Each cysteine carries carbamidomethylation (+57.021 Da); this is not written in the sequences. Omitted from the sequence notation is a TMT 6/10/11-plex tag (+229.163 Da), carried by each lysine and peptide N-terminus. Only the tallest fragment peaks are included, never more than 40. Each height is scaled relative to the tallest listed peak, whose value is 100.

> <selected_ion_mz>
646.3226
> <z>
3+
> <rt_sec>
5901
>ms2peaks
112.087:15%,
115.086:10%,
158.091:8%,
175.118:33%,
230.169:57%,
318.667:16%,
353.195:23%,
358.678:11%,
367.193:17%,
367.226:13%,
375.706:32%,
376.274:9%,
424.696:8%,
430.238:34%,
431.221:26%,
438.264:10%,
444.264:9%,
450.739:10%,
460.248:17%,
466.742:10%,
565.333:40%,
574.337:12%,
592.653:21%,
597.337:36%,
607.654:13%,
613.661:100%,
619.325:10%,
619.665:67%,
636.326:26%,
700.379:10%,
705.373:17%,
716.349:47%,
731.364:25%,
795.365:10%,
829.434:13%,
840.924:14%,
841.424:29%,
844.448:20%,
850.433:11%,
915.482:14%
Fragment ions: 175.118 -> y1+ | 430.238 -> y4+ | 716.349 -> b8+ | 829.434 -> b9+ | 158.091 -> y1-NH3+ | 705.373 -> b16-H3PO4++ | 613.661 -> precursor-H3PO4+++ | 112.087 -> R-NH3 immonium | 230.169 -> cleaved tag
Sequence: GGSGGGGGLAAAAARS(ph)PASR
How sure: possible
Observed mass: 1935.946 Da

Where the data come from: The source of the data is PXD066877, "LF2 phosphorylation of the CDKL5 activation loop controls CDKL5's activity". The sample comes from Chlamydomonas reinhardtii. The sample: method: TMT 6-plex, Q Exactive Plus. Protease used: trypsin. MS2 fragmentation method: HCD.